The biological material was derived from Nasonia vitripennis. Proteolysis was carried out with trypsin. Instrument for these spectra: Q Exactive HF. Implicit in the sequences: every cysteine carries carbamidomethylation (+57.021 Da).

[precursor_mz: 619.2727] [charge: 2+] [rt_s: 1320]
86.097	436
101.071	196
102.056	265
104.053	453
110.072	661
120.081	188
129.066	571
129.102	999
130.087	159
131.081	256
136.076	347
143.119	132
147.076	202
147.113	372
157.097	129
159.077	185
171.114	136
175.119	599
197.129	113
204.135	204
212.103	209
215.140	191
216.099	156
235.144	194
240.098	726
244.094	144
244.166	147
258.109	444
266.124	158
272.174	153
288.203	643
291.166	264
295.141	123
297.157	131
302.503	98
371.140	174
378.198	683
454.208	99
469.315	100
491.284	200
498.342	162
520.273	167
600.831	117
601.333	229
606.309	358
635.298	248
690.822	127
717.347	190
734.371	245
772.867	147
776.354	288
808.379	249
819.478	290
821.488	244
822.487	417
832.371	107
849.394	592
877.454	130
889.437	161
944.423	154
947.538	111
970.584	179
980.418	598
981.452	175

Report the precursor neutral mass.
1236.531 Da, from (m/z − 1.00728) × 2.

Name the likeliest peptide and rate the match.
EQMDQDISSGK
Match probability: 0.99

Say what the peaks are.
imm(L/I) at 86.097; imm(Q) at 101.071; a1+ at 102.056; imm(M) at 104.053; y1-H2O+ at 129.102; y1-NH3+ at 130.087; y1+ at 147.113; y2+ at 204.135; b2-H2O+ at 240.098; b2+ at 258.109; y3+ at 291.166; y6-NH3++ at 295.141; b3-H2O+ at 371.140; y4+ at 378.198; y5+ at 491.284; y6+ at 606.309; y7-NH3+ at 717.347; y7+ at 734.371; y8-NH3+ at 832.371; y8+ at 849.394; y9+ at 980.418